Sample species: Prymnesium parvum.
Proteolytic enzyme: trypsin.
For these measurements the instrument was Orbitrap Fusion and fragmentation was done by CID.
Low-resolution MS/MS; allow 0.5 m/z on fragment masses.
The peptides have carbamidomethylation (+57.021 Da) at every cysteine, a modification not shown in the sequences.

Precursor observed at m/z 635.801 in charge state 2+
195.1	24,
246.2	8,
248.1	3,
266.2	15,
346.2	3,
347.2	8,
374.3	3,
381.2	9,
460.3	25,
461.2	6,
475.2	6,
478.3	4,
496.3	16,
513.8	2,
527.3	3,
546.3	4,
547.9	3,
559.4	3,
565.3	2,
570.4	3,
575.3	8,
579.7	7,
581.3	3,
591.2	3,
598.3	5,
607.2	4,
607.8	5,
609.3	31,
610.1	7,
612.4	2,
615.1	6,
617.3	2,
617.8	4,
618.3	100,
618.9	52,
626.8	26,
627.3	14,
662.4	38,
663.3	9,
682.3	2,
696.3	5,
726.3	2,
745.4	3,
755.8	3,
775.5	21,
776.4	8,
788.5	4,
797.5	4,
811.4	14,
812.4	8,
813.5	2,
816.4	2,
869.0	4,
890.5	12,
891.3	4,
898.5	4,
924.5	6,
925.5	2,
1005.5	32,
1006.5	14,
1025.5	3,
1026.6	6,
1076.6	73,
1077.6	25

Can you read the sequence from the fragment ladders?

With a charge of 2+, the precursor at m/z 635.801 amounts to 1269.587 Da as a neutral molecule.

y ladder from the C-terminus, baseline water + proton = 19.018:
y2 246.2: +227.2 = perhaps A + R, or K/Q + V, or L/I + N (order unknown)
y3 347.2: +101.0 = T
y4 460.3: +113.1 = L/I
y5 575.3: +115.0 = D
y6 662.4: +87.1 = S
y7 775.5: +113.1 = L/I
y8 890.5: +115.0 = D
y9 1005.5: +115.0 = D
y10 1076.6: +71.1 = A
What is left from the last y ion to MH+: 194.0 = perhaps G + H, or P + P (order unknown)

b series from the N-terminal end, starting value H+ (1.007):
b2 195.1: +194.1 = perhaps G + H, or P + P (order unknown)
b3 266.2: +71.1 = A
b4 381.2: +115.0 = D
b5 496.3: +115.1 = D
b6 609.3: +113.0 = L/I
b7 696.3: +87.0 = S
b8 811.4: +115.1 = D
b9 924.5: +113.1 = L/I
b10 1025.5: +101.0 = T
Difference between MH+ less water and the last b ion: 227.1 = perhaps A + R, or K/Q + V, or L/I + N (order unknown)

What the steps support is [194.1]ADDLSDLT[227.2]; they leave the rest open. Read L as L or I.

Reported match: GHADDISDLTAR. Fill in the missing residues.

GH weighs 194.080, for the gap of 194.1.
AR weighs 227.138, for the gap of 227.2.
Whole peptide: calculated 1269.595 Da, measured 1269.587.

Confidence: very strong
Fragment annotation: 246.2 [y2]; 347.2 [y3]; 460.3 [y4]; 575.3 [y5]; 662.4 [y6]; 775.5 [y7]; 890.5 [y8]; 1005.5 [y9]; 1076.6 [y10]; 195.1 [b2]; 266.2 [b3]; 381.2 [b4]; 496.3 [b5]; 609.3 [b6]; 696.3 [b7]; 811.4 [b8]; 924.5 [b9]; 1025.5 [b10]; 248.1 [b3-H2O]; 478.3 [b5-H2O]; 591.2 [b6-H2O]; 581.3 [a6]; 626.8 [p-H2O++]; 461.2 [y4 iso1]; 610.1 [b6 iso1]; 663.3 [y6 iso1]; 776.4 [y7 iso1]; 812.4 [b8 iso1]; 891.3 [y8 iso1]; 925.5 [b9 iso1]; 1006.5 [y9 iso1]; 1077.6 [y10 iso1]